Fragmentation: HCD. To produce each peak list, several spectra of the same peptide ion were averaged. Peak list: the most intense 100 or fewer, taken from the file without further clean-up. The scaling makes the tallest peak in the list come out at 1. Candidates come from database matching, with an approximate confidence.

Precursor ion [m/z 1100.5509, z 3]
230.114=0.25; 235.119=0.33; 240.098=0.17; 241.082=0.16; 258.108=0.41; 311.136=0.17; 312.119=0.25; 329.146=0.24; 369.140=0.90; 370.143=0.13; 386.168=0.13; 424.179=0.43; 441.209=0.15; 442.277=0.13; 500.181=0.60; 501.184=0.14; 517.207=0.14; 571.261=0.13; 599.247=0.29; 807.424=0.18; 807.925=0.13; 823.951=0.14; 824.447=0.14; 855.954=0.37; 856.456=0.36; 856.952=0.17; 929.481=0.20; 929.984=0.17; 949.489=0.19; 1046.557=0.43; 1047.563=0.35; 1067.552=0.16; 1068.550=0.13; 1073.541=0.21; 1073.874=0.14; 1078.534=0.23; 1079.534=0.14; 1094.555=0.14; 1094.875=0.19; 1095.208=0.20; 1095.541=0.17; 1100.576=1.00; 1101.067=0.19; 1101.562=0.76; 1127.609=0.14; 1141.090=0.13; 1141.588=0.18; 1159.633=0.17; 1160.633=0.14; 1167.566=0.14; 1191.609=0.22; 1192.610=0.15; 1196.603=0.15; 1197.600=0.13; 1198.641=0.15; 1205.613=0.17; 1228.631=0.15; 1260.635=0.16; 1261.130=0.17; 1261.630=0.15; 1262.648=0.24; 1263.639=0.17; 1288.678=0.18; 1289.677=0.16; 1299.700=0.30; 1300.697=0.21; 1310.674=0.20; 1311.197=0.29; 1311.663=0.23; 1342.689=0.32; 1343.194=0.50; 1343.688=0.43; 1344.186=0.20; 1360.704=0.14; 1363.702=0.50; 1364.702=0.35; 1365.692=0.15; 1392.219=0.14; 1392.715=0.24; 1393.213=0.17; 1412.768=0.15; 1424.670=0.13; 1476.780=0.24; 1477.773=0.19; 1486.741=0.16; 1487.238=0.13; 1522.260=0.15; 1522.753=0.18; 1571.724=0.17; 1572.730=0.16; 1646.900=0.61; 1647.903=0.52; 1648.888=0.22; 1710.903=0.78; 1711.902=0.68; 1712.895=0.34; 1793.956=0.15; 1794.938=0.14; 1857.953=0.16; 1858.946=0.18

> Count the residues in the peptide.
28 residues in total.

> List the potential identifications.
QEAGMVFQQFYLFPHLTALENVM(ox)FGPLR (prob. 99%)

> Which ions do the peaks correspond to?
230.114 [a2], 235.119 [int(PH)], 240.098 [b2-18], 241.082 [b2-17], 258.108 [b2], 311.136 [b3-18], 312.119 [b3-17], 329.146 [b3], 369.140 [b4-17], 370.143 [b4-17 M+1], 386.168 [b4], 442.277 [y4], 500.181 [b5-17], 501.184 [b5-17 M+1], 517.207 [b5], 599.247 [b6-17], 807.424 [y14^2], 807.925 [y14^2 M+1], 823.951 [y15-64^2], 824.447 [y15-64^2 M+1], 855.954 [y15^2], 856.456 [y15^2 M+1], 856.952 [y15^2 M+2], 929.481 [y16^2], 929.984 [y16^2 M+1], 949.489 [y8], 1067.552 [y18^2], 1078.534 [y9], 1079.534 [y9 M+1], 1094.555 [precursor-18^3], 1094.875 [precursor-17^3], 1095.208 [precursor-17^3 M+1], 1095.541 [precursor-17^3 M+2], 1127.609 [y10-64], 1141.090 [y19^2], 1141.588 [y19^2 M+1], 1167.566 [b20-17^2], 1191.609 [y10], 1192.610 [y10 M+1], 1196.603 [y20-17^2], 1198.641 [y11-64], 1260.635 [y21-17^2], 1261.130 [y21-17^2 M+1], 1261.630 [y21-17^2 M+2], 1262.648 [y11], 1263.639 [y11 M+1], 1299.700 [y12-64], 1300.697 [y12-64 M+1], 1310.674 [y22-64^2], 1311.197 [y22-64^2 M+1], 1342.689 [y22^2], 1343.194 [y22^2 M+1], 1343.688 [y22^2 M+2], 1344.186 [y22^2 M+3], 1363.702 [y12], 1364.702 [y12 M+1], 1365.692 [y12 M+2], 1392.219 [y23^2], 1392.715 [y23^2 M+1], 1393.213 [y23^2 M+2], 1424.670 [b12-18], 1476.780 [y13], 1477.773 [y13 M+1], 1571.724 [b13-18], 1572.730 [b13-18 M+1], 1646.900 [y15-64], 1647.903 [y15-64 M+1], 1648.888 [y15-64 M+2], 1710.903 [y15], 1711.902 [y15 M+1], 1712.895 [y15 M+2], 1793.956 [y16-64], 1794.938 [y16-64 M+1], 1857.953 [y16], 1858.946 [y16 M+1]

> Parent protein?
Glutamine transport ATP-binding protein GlnQ (glnQ, P10346), residues 77 to 104.

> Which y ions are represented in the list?
y4, y8, y9, y10, y11, y12, y13, y14, y15, y16, y18, y19, y22 and y23.

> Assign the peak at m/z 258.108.
That peak, m/z 258.108, is b2: the first 2 residues (QE), charge 1+.